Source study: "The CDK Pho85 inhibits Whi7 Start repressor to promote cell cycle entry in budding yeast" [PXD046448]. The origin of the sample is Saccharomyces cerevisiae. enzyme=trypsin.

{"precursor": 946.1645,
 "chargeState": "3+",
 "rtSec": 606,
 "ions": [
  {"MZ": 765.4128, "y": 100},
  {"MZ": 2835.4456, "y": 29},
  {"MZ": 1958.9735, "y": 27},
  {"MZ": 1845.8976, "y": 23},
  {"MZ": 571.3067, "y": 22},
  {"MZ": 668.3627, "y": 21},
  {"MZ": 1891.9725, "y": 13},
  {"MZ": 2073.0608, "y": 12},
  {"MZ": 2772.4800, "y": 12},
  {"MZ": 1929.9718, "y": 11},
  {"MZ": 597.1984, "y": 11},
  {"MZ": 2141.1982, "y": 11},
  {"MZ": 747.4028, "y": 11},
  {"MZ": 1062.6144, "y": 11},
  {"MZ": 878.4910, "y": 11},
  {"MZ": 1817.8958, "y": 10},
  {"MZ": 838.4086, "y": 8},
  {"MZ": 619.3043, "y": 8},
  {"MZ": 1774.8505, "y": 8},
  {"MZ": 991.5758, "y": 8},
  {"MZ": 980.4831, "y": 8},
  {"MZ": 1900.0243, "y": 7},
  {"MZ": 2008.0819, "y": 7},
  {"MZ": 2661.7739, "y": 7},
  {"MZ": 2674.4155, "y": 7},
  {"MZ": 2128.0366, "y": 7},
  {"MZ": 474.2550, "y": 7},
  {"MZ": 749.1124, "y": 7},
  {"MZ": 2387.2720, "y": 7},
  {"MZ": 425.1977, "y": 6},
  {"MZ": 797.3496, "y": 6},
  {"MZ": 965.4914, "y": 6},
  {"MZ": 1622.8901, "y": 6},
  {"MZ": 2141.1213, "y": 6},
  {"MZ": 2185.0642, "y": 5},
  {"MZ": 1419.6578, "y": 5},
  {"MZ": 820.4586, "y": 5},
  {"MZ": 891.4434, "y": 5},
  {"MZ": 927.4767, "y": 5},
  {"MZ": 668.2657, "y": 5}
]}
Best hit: LNC(triox)AM(ox)VKLSKEHEQVALIPPPPTEK
Assignment confidence: 85%
Mods: trioxidation on C3 and oxidation on M5
Formula: C123H206N32O40S2
Calculated monoisotopic mass: 2835.4511 Da
Precursor error: +7.3 ppm
Explained intensity: 63%
Cleavages seen: 12 of 24
Source protein: Protein SRL3 (SRL3, P36167)
Position in protein: 129-153
Taxon: Saccharomyces cerevisiae
Observed mass: 2835.472 Da
Stretches of unproven order: L1-A4, K7-L8, S9-Q14, P22-K25
Interpreted peaks: y4 474.26 | y5 571.31 | b5 597.20 | internal PPPPTE 619.30 | y6 668.36 | y7-H2O 747.40 | y7 765.41 | b14^2+ 838.41 | y8 878.49 | y9 991.58 | y10 1062.61 | b15 1774.85 | a16 1817.90 | b16 1845.90 | y17 1900.02 | b17 1958.97 | y19 2141.20 | y21 2387.27